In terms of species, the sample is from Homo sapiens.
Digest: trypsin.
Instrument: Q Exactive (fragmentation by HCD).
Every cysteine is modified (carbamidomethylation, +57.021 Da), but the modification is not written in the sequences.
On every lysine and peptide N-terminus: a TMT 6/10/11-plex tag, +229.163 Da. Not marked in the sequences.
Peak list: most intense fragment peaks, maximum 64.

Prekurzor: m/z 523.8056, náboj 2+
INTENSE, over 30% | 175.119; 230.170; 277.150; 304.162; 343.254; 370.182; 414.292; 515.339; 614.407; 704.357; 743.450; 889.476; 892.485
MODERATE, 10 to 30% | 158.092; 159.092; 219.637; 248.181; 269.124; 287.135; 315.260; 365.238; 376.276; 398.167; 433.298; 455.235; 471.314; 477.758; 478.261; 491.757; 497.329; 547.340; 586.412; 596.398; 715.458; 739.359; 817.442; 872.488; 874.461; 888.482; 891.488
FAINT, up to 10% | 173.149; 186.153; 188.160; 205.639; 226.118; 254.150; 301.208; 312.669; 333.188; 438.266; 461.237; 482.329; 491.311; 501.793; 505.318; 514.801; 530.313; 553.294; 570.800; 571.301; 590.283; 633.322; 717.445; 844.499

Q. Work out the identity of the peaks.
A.
y1 +R	175.119
y2 +E	304.162
y5 +TVE	633.322
y6 +A	704.357
b1 +L	343.254
b2 +A	414.292
b3 +T	515.339
b4 +V	614.407
b5 +E	743.450
b6 +E	872.488
y1-NH3	158.092
y2-NH3	287.135
b3-H2O	497.329
b4-H2O	596.398
a1	315.260
a4	586.412
a5	715.458
a6	844.499
prec-H2O^2	514.801
intact tag	230.170

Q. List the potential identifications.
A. LATVEER
Match confidence: very strong

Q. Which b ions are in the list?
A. b1, b2, b3, b4, b5 and b6.

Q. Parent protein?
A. SWI/SNF-related matrix-associated actin-dependent regulator of chromatin subfamily B member 1 (SMARCB1, Q12824), residues 54 to 60.

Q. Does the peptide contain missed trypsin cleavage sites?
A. Zero missed sites.